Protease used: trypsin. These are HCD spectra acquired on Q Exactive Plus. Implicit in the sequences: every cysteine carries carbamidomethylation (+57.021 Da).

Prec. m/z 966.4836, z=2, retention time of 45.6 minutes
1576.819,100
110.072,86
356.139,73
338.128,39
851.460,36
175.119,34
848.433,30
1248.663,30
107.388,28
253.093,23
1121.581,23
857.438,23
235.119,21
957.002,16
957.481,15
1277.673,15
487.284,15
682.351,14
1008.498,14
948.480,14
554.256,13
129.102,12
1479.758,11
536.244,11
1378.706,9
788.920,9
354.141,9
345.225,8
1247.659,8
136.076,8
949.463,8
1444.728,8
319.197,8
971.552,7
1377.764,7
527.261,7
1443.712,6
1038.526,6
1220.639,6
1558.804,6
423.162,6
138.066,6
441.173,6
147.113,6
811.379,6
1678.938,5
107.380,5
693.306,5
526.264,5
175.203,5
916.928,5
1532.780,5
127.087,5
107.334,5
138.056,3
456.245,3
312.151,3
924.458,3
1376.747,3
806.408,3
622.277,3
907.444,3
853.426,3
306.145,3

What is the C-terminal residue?
Arginine, symbol R.

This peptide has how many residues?
Residue count: 18.

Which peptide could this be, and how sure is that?
SMHPTTGVITTTSSQLDR, 0.99

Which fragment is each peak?
110.072  Imm-H
175.119  y1
235.119  internal-HP
338.128  b3-H2O
356.139  b3
456.245  internal-PTTGV
788.920  y15^2
806.408  y7
811.379  b8
848.433  y16-H2O^2
857.438  y16^2
907.444  y8
924.458  b9
957.481  precursor-H2O^2
1008.498  y9
1121.581  y10
1220.639  y11
1277.673  y12
1378.706  y13
1479.758  y14
1558.804  y15-H2O
1576.819  y15

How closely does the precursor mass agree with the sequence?
Referenced to the computed m/z of 966.4782, the error is +5.6 ppm.

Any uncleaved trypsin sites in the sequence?
Zero.